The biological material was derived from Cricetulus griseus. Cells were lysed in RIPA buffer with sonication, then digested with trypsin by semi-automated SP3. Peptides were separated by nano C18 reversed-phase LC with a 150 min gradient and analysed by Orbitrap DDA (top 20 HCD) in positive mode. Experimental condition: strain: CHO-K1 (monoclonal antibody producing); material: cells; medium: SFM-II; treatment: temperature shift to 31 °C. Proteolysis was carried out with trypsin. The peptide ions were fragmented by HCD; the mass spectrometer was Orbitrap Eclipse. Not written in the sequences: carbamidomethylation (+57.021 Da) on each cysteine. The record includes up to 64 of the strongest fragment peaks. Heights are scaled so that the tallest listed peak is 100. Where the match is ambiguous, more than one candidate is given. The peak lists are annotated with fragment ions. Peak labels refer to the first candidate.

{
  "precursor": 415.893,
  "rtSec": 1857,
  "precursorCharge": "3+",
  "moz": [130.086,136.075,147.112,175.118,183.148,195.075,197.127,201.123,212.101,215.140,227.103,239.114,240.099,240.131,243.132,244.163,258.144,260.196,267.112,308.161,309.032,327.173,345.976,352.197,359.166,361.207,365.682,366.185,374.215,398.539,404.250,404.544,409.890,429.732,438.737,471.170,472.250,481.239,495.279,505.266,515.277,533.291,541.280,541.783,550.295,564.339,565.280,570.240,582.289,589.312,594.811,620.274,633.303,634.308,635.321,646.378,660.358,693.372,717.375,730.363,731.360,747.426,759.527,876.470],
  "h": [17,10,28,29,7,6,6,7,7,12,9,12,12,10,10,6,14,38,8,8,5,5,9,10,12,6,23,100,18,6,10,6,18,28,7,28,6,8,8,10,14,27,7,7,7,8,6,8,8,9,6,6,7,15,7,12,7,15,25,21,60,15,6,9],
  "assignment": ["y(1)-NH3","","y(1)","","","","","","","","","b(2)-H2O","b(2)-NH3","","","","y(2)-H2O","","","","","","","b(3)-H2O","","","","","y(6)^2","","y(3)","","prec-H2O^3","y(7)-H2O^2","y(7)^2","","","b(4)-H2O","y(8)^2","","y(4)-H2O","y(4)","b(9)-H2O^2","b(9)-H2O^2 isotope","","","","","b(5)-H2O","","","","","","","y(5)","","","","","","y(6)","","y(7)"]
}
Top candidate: QQLETLEKEK
Estimated confidence: 99%
Mods: none; Monoisotopic mass: 1244.6612 Da; Intensity explained: 32%; Measured neutral mass: 1244.657 Da; Stretches of unproven order: K8-E9